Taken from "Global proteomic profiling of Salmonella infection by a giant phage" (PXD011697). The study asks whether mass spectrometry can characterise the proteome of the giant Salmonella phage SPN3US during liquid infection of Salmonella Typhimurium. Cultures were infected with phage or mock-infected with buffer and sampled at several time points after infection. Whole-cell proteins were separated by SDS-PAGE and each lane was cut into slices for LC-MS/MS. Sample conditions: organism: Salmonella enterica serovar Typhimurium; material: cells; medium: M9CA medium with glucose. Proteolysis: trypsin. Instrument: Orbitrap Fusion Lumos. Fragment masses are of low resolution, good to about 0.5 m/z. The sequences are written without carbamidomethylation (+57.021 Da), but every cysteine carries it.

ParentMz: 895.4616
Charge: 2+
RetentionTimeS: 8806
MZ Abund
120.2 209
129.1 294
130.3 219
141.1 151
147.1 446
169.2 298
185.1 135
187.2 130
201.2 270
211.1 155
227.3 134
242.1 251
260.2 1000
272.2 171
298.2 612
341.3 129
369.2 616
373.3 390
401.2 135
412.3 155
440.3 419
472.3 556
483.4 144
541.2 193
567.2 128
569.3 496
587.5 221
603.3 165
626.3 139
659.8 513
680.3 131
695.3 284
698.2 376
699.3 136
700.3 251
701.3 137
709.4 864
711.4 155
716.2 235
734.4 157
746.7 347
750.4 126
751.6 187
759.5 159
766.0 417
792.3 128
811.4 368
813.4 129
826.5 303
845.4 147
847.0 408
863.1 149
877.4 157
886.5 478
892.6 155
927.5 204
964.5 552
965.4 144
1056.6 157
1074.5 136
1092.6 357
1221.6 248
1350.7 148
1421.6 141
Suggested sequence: PAEAAEEKTEFDVILK (confidence 0.99)
Mods: none
Theoretical neutral mass: 1788.9145 Da
Explained intensity: 74%
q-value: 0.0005
Neutral mass: 1788.909 Da
Order not shown by the fragments: none
Matched peaks: 120.2 imm(F) | 129.1 y1-H2O | 141.1 a2 | 147.1 y1 | 169.2 b2 | 242.1 y2-H2O | 260.2 y2 | 298.2 b3 | 341.3 a4 | 369.2 b4 | 373.3 y3 | 412.3 a5 | 440.3 b5 | 472.3 y4 | 541.2 a6 | 569.3 b6 | 587.5 y5 | 659.8 b12^2 | 680.3 b7-H2O | 698.2 b7 | 699.3 b7 13C | 709.4 b13^2 | 711.4 y12^2 | 734.4 y6 | 766.0 b14^2 | 811.4 y14^2 | 826.5 b8 | 845.4 y7-H2O | 847.0 y15^2 | 886.5 precursor-H2O^2 | 927.5 b9 | 964.5 y8 | 965.4 y8 13C | 1056.6 b10 | 1092.6 y9 | 1221.6 y10 | 1350.7 y11 | 1421.6 y12